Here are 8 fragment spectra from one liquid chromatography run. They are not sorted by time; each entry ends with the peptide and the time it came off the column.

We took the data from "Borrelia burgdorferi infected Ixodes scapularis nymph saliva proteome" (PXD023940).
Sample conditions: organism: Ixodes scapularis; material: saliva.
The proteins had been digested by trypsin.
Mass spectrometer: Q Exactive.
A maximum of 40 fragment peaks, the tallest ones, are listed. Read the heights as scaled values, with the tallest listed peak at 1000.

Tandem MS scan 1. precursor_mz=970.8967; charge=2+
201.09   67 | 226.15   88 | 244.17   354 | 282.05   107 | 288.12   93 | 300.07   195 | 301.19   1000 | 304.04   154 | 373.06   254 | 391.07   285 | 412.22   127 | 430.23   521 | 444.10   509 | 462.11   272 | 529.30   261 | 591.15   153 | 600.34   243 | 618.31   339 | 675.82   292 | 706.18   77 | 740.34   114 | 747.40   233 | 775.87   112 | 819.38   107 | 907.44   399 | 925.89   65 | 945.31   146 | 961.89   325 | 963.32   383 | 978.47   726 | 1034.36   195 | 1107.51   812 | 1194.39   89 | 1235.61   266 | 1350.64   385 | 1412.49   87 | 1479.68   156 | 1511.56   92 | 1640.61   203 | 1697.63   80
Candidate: C(+39.99)C(+57.02)SAEDKEAC(+57.02)FAVEGPK
Match confidence: strong, 90%
Fragment matches: 301.19 (y3), 1107.51 (y10), 978.47 (y9), 430.23 (y4), 444.10 (b4-H2O), 907.44 (y8), 1350.64 (y12), 963.32 (b8), 244.17 (y2), 618.31 (y11(2+)), 961.89 (prec-H2O(2+)), 675.82 (y12(2+)), 391.07 (b3), 462.11 (b4), 1235.61 (y11), 529.30 (y5), 373.06 (b3-H2O), 600.34 (y6), 747.40 (y7), 1640.61 (b14), 1034.36 (b9), 1479.68 (y13), 304.04 (b2), 591.15 (b5), 945.31 (b8-H2O), 412.22 (y4-H2O), 740.34 (y13(2+)), 775.87 (y14(2+)), 819.38 (y15(2+)), 288.12 (internal-SAE), 1511.56 (b13), 1194.39 (b10), 226.15 (y2-H2O), 1412.49 (b12), 1697.63 (b15), 706.18 (b6), 201.09 (internal-AE)
Retention time: 63.1 min

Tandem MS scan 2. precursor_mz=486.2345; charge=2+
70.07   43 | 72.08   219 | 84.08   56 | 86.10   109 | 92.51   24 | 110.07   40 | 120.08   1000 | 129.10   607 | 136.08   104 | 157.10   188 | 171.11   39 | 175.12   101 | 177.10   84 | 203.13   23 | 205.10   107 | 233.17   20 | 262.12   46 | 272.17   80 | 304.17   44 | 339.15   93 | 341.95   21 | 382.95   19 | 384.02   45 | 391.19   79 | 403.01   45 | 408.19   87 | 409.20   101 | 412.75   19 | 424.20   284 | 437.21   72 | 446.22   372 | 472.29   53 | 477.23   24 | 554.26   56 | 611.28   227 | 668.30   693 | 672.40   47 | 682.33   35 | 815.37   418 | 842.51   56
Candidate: GVFGGYSER
Match confidence: very strong, 99%
Fragment matches: 120.08 (imm. F), 668.30 (b7), 129.10 (a2), 815.37 (y7), 611.28 (y5), 72.08 (imm. V), 157.10 (b2), 205.10 (internal-FG), 136.08 (imm. Y), 175.12 (y1), 408.19 (y7(2+)), 177.10 (internal-FG-CO), 391.19 (y3), 554.26 (y4), 262.12 (internal-FGG), 304.17 (b3), 477.23 (prec-H2O(2+))
Retention time: 54.2 min

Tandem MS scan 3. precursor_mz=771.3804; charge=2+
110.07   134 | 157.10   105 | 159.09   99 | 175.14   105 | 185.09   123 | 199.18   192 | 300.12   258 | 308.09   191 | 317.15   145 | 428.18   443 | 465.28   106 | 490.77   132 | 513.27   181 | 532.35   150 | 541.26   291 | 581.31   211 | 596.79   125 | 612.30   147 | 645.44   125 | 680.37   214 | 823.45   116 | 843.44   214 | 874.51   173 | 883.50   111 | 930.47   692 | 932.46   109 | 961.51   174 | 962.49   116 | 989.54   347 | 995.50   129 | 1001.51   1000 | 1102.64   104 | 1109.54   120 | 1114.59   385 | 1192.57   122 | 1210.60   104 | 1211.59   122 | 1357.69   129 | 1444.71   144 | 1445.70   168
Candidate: PSDQLASYVTSAFR
Match confidence: strong, 90%
Fragment matches: 1001.51 (y9), 930.47 (y8), 428.18 (b4), 1114.59 (y10), 541.26 (b5), 300.12 (b3), 843.44 (y7), 680.37 (y6), 581.31 (y5), 513.27 (a5), 1445.70 (y13 iso1), 612.30 (b6), 1444.71 (y13), 1357.69 (y12), 185.09 (b2), 157.10 (a2)
Retention time: 90.2 min

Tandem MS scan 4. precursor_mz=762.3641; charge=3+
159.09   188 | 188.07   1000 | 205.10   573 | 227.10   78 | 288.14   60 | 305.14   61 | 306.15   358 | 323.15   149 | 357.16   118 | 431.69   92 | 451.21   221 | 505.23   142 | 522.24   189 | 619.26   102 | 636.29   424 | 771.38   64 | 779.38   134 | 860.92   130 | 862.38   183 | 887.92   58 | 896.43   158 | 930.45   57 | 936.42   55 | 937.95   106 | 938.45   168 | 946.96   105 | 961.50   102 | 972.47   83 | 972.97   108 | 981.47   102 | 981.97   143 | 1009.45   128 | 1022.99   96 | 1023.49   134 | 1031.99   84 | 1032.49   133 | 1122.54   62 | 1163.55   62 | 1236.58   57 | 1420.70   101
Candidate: ANHQANPEFLNLAHYATSTW
Match confidence: very strong, 99%
Fragment matches: 205.10 (y1), 636.29 (b6), 306.15 (y2), 451.21 (b4), 522.24 (b5), 159.09 (imm. W), 862.38 (b8), 938.45 (b17-NH3(2+)), 896.43 (b16(2+)), 323.15 (b3), 981.97 (y17(2+)), 505.23 (b9(2+)), 779.38 (b14(2+)), 1032.49 (b19-H2O(2+) iso1), 860.92 (b15(2+)), 1009.45 (b9), 972.97 (y17-H2O(2+)), 937.95 (b17-H2O(2+)), 946.96 (b17(2+)), 981.47 (b18-H2O(2+)), 619.26 (b6-NH3), 1420.70 (b13), 431.69 (b8(2+)), 1031.99 (b19-H2O(2+)), 227.10 (internal-PE), 1122.54 (b10), 1163.55 (y10), 305.14 (b3-H2O), 288.14 (y2-H2O), 887.92 (b16-NH3(2+)), 1236.58 (b11), 936.42 (y8)
Retention time: 93.8 min

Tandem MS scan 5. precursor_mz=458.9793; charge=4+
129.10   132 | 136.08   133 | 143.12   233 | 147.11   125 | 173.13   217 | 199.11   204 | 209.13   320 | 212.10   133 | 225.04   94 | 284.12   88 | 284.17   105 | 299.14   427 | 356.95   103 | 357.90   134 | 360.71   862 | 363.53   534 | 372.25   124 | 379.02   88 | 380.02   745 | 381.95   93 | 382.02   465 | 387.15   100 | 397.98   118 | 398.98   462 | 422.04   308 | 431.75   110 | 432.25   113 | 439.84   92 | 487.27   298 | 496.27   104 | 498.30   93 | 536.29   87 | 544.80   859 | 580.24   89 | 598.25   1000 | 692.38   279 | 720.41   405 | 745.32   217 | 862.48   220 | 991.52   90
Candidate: PNSPSDFPEGLGHITHK
Match confidence: very strong, 99%
Fragment matches: 598.25 (b6), 544.80 (y10(2+)), 363.53 (y10(3+)), 299.14 (b3), 487.27 (y9-H2O(2+)), 692.38 (y6), 862.48 (y8), 745.32 (b7), 212.10 (b2), 129.10 (y1-H2O), 147.11 (y1), 432.25 (y8(2+) iso1), 431.75 (y8(2+)), 284.17 (y2), 496.27 (y9(2+)), 387.15 (internal-SPSD), 498.30 (y4), 991.52 (y9), 580.24 (b6-H2O), 284.12 (internal-PEG), 536.29 (y10-NH3(2+))
Retention time: 60.7 min

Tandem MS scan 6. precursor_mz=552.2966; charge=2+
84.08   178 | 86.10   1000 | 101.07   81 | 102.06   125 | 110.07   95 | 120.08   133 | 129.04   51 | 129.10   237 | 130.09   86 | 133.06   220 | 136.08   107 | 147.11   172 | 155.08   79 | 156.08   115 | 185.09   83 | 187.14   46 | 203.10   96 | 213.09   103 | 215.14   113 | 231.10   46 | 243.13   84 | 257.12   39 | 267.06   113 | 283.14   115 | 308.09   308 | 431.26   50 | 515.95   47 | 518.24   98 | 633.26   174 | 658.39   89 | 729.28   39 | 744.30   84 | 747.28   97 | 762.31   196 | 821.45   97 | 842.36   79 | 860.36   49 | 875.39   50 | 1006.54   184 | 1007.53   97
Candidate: PGQYNLGNIK
Match confidence: very strong, 99%
Fragment matches: 86.10 (imm. L/I), 129.10 (y1-H2O), 1006.54 (y9), 84.08 (imm. K-NH3), 147.11 (y1), 283.14 (b3), 136.08 (imm. Y), 821.45 (y7), 658.39 (y6), 130.09 (y1-NH3), 101.07 (imm. Q), 155.08 (b2), 431.26 (y4)
Retention time: 56.8 min

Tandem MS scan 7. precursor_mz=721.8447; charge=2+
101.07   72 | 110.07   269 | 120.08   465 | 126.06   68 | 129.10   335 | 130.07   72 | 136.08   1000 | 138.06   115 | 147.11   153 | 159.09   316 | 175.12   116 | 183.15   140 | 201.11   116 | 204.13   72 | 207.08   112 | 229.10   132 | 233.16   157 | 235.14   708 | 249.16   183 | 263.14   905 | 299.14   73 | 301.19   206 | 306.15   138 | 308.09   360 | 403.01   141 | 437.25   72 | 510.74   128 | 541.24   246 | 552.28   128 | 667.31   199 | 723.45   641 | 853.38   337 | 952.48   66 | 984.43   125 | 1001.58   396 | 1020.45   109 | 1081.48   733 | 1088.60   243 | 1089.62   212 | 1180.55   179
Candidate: YVVPMWN(+0.98)DVYR
Match confidence: very strong, 99%
Fragment matches: 136.08 (imm. Y), 263.14 (b2), 1081.48 (y8), 235.14 (a2), 853.38 (y6), 159.09 (imm. W), 541.24 (y8(2+)), 667.31 (y5), 1180.55 (y9), 229.10 (internal-PM), 552.28 (y4), 984.43 (y7), 201.11 (internal-PM-CO), 175.12 (y1), 437.25 (y3)
Retention time: 87.0 min

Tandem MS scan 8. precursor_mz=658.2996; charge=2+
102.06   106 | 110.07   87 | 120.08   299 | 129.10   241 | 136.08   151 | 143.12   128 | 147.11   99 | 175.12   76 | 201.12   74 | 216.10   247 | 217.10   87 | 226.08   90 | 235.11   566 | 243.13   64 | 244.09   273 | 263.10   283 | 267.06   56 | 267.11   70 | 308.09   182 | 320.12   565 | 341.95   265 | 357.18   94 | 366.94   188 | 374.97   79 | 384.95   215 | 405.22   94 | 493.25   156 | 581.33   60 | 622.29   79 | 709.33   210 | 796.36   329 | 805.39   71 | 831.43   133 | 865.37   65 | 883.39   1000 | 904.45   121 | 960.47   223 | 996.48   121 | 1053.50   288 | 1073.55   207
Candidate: N(+0.98)FGLSSSEGFNR
Match confidence: very strong, 98%
Fragment matches: 883.39 (y8), 235.11 (a2), 320.12 (b3), 796.36 (y7), 120.08 (imm. F), 1053.50 (y10), 263.10 (b2), 709.33 (y6), 493.25 (y4), 996.48 (y9), 102.06 (imm. E), 405.22 (internal-FGLS), 622.29 (y5), 175.12 (y1), 201.12 (internal-LS), 865.37 (y8-H2O)
Retention time: 73.4 min